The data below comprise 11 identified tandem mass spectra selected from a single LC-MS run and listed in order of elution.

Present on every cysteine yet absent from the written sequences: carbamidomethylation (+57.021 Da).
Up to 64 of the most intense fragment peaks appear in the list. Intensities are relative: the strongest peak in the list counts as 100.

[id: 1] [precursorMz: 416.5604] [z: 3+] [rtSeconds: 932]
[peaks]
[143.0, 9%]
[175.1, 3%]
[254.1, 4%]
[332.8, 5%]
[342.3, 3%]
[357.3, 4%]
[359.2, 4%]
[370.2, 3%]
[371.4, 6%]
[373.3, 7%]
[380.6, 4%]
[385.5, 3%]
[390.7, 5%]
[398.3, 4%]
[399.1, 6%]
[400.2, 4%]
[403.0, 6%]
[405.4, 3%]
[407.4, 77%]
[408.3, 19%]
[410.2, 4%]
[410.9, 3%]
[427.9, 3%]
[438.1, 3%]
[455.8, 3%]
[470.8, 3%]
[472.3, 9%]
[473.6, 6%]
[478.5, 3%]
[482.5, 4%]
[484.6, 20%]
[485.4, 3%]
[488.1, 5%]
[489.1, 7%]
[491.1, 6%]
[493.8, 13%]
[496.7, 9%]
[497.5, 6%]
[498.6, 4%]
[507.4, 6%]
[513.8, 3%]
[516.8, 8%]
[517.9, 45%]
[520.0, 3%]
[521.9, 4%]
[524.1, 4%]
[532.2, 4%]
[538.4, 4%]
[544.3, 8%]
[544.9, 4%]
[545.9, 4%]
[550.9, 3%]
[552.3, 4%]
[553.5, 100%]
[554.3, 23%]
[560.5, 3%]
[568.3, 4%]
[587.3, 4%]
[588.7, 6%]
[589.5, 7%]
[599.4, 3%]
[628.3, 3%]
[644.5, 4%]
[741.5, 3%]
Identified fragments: 143.0 is b2, 496.7 is y8^2, 507.4 is y4, 553.5 is y9^2, 628.3 is b6, 741.5 is b7
Shortlist:
1) AALDKELMTQK (prob. 99%)

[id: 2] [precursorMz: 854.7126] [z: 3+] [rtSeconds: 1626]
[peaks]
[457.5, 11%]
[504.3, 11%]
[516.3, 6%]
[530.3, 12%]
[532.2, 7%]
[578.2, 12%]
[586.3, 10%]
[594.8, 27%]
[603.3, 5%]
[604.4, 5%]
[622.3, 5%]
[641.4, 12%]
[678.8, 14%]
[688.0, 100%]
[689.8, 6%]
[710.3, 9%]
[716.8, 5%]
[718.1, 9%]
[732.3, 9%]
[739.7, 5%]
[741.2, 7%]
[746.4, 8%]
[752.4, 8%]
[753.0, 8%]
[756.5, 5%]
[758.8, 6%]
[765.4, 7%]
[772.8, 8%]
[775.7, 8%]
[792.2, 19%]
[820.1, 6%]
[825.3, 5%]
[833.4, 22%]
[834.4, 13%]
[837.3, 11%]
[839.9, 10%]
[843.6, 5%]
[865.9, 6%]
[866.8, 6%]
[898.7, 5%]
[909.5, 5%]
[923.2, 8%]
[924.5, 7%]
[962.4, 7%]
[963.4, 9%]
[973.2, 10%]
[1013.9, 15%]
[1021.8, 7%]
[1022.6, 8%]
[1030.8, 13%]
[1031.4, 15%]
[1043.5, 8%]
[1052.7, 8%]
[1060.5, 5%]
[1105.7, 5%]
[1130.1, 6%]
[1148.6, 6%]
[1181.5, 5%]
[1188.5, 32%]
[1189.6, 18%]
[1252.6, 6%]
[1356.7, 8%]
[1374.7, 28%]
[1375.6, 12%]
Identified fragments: 504.3 is y4, 530.3 is b9^2, 586.3 is y5-NH3, 594.8 is b10^2, 603.3 is y5, 678.8 is y12-H2O^2, 688.0 is y12^2, 752.4 is y13^2, 833.4 is b7, 834.4 is b7 isotope, 962.4 is y8, 1130.1 is b20^2, 1148.6 is y10, 1188.5 is b10, 1189.6 is b10 isotope, 1374.7 is y12, 1375.6 is y12 isotope
Shortlist:
1) SDRVFNNPEEPEGEDEDVSLER (prob. 90%)

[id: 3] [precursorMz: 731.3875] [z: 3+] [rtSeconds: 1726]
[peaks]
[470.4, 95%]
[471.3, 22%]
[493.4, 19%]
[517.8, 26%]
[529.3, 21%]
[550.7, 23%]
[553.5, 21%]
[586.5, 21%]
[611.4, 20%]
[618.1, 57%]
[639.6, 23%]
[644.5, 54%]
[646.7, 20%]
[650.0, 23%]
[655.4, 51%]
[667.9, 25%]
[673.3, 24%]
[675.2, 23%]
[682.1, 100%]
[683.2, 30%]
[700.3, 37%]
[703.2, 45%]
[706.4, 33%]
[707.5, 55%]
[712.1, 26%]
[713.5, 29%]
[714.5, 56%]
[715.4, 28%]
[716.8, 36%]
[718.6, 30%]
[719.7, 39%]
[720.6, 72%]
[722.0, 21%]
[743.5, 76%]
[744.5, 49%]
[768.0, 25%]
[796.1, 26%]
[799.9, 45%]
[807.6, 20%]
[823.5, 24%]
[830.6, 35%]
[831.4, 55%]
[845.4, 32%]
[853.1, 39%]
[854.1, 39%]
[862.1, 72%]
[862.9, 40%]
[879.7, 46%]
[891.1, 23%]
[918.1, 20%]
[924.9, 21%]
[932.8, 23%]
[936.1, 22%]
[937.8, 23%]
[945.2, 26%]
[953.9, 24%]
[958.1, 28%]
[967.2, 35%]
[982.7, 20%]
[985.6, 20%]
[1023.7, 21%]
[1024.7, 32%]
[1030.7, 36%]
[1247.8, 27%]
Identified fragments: 470.4 is y4, 471.3 is y4 isotope, 517.8 is b9^2, 529.3 is b5, 618.1 is b11^2, 682.1 is b12^2, 743.5 is y7, 830.6 is y8, 862.1 is b16^2, 953.9 is y17^2, 958.1 is b18-H2O^2, 967.2 is b18^2, 1023.7 is b19^2
Shortlist:
1) TGKEIKDYVEAQSGTDPLLK (prob. 99%)

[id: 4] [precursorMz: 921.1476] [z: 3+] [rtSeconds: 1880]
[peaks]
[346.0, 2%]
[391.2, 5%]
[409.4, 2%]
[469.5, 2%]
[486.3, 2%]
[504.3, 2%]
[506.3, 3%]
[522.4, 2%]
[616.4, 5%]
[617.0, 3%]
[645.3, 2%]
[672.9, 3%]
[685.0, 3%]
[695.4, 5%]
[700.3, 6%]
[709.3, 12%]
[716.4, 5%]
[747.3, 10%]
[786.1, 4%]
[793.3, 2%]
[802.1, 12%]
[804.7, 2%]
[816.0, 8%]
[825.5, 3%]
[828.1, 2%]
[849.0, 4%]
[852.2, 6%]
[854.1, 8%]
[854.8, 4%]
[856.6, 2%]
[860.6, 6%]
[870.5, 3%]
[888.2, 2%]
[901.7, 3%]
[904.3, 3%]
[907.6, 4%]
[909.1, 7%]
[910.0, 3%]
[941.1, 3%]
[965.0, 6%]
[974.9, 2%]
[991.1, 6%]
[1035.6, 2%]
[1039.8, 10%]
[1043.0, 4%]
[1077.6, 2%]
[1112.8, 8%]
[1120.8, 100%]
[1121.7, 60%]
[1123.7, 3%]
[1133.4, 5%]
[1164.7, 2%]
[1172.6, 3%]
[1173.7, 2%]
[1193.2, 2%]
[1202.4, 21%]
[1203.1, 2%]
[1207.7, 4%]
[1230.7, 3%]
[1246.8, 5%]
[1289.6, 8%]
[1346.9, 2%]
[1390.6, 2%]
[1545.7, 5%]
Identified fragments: 504.3 is b5-H2O, 672.9 is y13^2, 709.3 is b15^2 or y22-H2O^3, 747.3 is y23^3, 802.1 is y24^3, 1120.8 is y23^2, 1202.4 is y24^2 or b25^2, 1230.7 is y12, 1289.6 is y26^2, 1346.9 is b14
Shortlist:
1) LASSYPSQAGVALTANPGPSVPLHSSPR (prob. 90%)

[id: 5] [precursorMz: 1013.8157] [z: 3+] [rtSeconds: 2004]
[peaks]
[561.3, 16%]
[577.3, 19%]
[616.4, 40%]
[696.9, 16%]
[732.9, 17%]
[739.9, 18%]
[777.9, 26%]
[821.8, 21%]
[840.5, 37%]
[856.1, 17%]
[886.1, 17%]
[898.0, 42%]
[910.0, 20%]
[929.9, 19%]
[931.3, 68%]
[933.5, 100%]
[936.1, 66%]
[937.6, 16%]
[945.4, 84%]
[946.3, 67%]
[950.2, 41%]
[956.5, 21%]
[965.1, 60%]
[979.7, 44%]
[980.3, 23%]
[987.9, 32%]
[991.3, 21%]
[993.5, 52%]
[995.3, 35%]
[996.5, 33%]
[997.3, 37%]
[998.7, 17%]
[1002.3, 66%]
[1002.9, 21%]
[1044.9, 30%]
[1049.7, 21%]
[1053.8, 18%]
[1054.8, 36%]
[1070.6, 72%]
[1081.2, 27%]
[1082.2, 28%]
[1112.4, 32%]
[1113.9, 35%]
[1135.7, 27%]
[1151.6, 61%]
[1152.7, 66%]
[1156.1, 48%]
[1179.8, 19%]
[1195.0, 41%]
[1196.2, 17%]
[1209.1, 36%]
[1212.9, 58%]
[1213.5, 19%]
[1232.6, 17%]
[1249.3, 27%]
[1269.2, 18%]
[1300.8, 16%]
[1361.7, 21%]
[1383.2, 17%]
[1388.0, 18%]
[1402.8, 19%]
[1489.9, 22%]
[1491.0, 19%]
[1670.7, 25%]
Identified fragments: 561.3 is b5-H2O, 616.4 is y5, 931.3 is y25^3, 933.5 is y8, 945.4 is y17^2, 965.1 is y26^3, 1002.3 is y18^2, 1053.8 is b19^2, 1070.6 is y9, 1151.6 is b10, 1212.9 is b22^2, 1269.2 is b23^2, 1300.8 is y11, 1361.7 is b12, 1489.9 is b14, 1491.0 is b14 isotope
Shortlist:
1) FTSQDLSTRDPLGAYSETHSDDITQVR (prob. 90%)

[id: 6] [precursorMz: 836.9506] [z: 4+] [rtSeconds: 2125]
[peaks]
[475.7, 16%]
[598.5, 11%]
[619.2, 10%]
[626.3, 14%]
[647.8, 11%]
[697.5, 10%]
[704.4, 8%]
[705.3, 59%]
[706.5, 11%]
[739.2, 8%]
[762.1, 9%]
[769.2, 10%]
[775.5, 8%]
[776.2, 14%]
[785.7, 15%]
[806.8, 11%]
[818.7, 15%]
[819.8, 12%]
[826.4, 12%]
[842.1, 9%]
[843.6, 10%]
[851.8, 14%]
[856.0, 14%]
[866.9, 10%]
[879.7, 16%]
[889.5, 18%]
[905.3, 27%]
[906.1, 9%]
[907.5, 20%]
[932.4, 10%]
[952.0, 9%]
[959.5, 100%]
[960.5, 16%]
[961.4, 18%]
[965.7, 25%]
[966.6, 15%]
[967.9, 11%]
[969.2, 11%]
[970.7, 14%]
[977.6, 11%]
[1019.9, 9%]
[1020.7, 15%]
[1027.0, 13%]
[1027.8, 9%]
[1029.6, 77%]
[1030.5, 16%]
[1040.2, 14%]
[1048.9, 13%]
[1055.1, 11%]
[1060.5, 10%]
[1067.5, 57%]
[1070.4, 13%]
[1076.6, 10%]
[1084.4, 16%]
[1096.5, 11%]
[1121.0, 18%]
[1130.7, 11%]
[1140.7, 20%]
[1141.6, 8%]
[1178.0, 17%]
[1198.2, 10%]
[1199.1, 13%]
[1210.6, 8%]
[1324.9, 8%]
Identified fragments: 705.3 is b13^2 or y12^2, 856.0 is b16^2 or y23^3, 959.5 is b26^3, 969.2 is y17^2 or b18^2, 1029.6 is b28^3, 1070.4 is y19^2, 1140.7 is b21^2, 1198.2 is b22^2
Shortlist:
1) RRPTPATLVLTSDQSSPEVDEDRIPNPLLK (prob. 90%)

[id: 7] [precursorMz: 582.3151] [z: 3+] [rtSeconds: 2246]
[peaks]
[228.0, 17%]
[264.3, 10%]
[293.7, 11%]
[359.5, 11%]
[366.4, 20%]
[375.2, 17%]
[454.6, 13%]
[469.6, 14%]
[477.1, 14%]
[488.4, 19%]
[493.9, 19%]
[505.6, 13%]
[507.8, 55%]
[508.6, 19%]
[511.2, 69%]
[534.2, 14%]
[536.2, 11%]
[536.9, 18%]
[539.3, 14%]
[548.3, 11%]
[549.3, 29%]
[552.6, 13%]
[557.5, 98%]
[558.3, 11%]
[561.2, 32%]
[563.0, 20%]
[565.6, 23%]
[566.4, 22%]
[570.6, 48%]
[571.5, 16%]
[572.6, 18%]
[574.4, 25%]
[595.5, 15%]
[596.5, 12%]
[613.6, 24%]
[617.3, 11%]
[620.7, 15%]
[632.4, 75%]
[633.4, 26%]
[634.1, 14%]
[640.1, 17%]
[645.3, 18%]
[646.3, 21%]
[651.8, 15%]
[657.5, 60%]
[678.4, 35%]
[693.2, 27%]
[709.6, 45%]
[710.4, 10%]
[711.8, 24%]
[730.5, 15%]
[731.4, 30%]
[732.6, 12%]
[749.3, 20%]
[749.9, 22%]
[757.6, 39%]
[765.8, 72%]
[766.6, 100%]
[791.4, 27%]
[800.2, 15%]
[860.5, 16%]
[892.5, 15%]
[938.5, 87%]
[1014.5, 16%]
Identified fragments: 366.4 is y7^2, 507.8 is b9^2, 511.2 is y14^3, 539.3 is b5-H2O, 557.5 is b10^2 or b5, 561.2 is y5, 632.4 is y6, 633.4 is y6 isotope, 645.3 is y12^2, 657.5 is b12^2, 693.2 is b13^2, 709.6 is y13^2, 731.4 is y7, 732.6 is y7 isotope, 765.8 is y14^2, 800.2 is b15^2, 860.5 is y8, 1014.5 is b9
Shortlist:
1) DVLQTEKAEVAEALTK (prob. 99%)

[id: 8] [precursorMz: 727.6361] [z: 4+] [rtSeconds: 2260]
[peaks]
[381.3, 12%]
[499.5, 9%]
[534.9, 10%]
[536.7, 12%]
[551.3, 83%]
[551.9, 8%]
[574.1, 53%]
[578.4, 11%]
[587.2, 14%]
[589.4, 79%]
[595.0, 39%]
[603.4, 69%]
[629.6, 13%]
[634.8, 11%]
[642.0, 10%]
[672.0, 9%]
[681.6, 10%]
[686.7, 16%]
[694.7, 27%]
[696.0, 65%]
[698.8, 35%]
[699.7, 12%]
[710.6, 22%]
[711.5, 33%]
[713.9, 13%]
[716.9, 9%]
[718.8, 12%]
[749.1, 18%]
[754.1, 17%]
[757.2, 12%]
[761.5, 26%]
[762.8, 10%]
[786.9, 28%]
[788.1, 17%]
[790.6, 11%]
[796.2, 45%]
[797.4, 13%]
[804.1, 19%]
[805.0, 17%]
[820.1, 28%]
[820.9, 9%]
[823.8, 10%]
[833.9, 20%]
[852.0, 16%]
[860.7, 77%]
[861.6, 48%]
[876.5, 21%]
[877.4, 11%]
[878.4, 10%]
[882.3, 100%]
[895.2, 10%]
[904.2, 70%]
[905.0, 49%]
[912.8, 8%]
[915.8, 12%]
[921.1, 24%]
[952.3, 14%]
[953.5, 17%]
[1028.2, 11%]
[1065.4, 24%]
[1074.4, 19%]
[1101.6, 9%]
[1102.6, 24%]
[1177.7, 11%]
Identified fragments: 551.3 is y10^2, 574.1 is b16^3, 595.0 is y11^2, 603.4 is b17^3, 634.8 is b12^2, 698.8 is b13^2, 761.5 is y7, 796.2 is b23^3, 804.1 is b15^2, 860.7 is b16^2, 876.5 is y8, 877.4 is y8 isotope, 904.2 is b17^2, 912.8 is y17^2 or y25^3, 953.5 is b9-H2O, 1074.4 is b20^2, 1101.6 is y10
Shortlist:
1) DGMQKRPGTLSPQPLLSPQDPAALSFR (prob. 90%)

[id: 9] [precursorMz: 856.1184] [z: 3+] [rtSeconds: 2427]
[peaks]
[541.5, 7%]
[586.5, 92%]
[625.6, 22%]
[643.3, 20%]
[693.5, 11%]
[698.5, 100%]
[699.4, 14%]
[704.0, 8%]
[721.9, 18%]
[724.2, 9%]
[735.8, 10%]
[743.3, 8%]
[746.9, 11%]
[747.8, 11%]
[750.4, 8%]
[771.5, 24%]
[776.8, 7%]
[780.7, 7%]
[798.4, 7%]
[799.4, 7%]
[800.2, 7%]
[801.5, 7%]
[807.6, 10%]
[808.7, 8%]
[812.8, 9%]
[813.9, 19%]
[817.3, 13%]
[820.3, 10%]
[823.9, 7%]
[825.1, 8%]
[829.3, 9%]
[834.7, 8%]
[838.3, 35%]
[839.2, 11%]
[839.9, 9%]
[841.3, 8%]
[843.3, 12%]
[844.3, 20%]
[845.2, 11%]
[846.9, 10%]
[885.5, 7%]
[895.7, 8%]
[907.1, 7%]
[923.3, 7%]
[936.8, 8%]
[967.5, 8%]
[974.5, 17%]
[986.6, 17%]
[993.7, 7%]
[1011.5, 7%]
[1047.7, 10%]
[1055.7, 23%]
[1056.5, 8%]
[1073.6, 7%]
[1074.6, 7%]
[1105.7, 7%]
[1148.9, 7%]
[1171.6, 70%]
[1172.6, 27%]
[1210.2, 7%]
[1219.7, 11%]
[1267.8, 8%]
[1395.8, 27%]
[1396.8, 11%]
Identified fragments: 541.5 is b9^2, 586.5 is y10^2, 625.6 is b11-H2O^2, 698.5 is b12^2, 743.3 is y13^2, 746.9 is b13^2, 895.7 is b16-H2O^2, 986.6 is y17^2, 1011.5 is b18^2, 1171.6 is y10, 1172.6 is y10 isotope, 1219.7 is y21^2, 1267.8 is b11, 1395.8 is b12, 1396.8 is b12 isotope
Shortlist:
1) KTDLHPIYISVQPPSMDVLEQR (prob. 90%)

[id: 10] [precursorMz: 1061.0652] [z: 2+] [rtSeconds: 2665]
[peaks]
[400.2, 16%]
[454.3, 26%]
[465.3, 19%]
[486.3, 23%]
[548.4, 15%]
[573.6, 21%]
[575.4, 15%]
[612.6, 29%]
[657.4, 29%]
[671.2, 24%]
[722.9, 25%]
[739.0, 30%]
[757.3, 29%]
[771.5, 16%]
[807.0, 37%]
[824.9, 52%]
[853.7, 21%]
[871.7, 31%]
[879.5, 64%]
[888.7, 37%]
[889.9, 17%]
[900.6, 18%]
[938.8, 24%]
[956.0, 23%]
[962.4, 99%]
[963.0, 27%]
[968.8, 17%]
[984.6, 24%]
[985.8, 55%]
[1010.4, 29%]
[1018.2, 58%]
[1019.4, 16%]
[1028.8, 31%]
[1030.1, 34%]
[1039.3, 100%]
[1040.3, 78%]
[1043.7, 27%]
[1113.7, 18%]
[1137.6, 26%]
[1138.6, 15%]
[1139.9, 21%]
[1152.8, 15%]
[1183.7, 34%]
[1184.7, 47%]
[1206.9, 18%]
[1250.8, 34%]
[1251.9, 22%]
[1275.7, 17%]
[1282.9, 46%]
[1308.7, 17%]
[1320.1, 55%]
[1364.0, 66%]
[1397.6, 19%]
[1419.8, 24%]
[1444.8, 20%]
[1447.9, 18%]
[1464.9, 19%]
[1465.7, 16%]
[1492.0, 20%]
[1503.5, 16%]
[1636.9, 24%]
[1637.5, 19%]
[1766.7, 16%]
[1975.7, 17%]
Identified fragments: 486.3 is y4, 573.6 is b5, 657.4 is y6, 824.9 is y15^2, 853.7 is y8-H2O, 871.7 is y8, 888.7 is y16^2, 938.8 is b8, 962.4 is y17^2, 984.6 is y9, 1137.6 is b10, 1138.6 is b10 isotope, 1183.7 is y11, 1250.8 is b11, 1251.9 is b11 isotope, 1282.9 is y12, 1364.0 is b12, 1419.8 is y13, 1447.9 is b13-NH3, 1464.9 is b13
Shortlist:
1) TPFQVEHVAQLLTGNPELK (prob. 90%)

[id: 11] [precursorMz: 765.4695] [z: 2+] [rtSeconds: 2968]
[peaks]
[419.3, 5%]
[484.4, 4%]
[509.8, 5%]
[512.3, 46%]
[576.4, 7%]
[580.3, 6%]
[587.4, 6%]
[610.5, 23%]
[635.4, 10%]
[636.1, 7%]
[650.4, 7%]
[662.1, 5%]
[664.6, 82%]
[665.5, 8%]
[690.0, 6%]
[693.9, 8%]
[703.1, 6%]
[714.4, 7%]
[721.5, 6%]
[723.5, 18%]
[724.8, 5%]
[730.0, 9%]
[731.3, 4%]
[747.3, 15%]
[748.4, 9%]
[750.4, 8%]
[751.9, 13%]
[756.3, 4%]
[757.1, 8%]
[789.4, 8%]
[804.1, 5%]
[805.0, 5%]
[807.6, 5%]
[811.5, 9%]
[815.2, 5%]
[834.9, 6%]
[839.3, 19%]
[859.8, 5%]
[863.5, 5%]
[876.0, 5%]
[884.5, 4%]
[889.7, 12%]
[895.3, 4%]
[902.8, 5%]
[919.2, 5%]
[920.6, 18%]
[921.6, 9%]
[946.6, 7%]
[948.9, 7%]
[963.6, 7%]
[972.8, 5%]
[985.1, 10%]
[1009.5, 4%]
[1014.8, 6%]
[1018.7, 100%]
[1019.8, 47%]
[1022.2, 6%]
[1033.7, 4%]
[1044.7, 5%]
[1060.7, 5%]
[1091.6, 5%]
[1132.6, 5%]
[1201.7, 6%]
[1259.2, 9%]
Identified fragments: 484.4 is a5, 512.3 is b5, 610.5 is y5, 664.6 is y12^2, 723.5 is y6, 789.4 is b8-H2O, 807.6 is b8, 920.6 is b9, 921.6 is y8, 1018.7 is y9, 1019.8 is y9 isotope
Shortlist:
1) MAPVLPVVLPLQPR (prob. 90%)

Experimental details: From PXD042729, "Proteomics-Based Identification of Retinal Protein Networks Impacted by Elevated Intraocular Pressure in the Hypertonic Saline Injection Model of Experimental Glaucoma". The analysed material came from Rattus norvegicus. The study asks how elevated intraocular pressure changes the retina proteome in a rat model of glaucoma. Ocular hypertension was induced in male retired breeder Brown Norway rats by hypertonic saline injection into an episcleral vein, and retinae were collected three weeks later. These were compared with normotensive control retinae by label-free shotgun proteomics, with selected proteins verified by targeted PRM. Retinal protein extraction, reduction, alkylation and trypsin digestion; nanoLC on a 15 cm EASY-Spray PepMap C18 column with a 2 h gradient; data-dependent CID MS/MS on an LTQ Orbitrap Velos Pro; two technical repeats per sample. Recorded for this sample: strain: Brown Norway; material: retina; health: ocular hypertension; treatment: hypertonic saline episcleral vein injection; time: 3 weeks after ocular hypertension. Proteolysis: trypsin. What were the spectra measured on? LTQ Orbitrap Velos. Expect fragment mass errors of up to 0.5 m/z.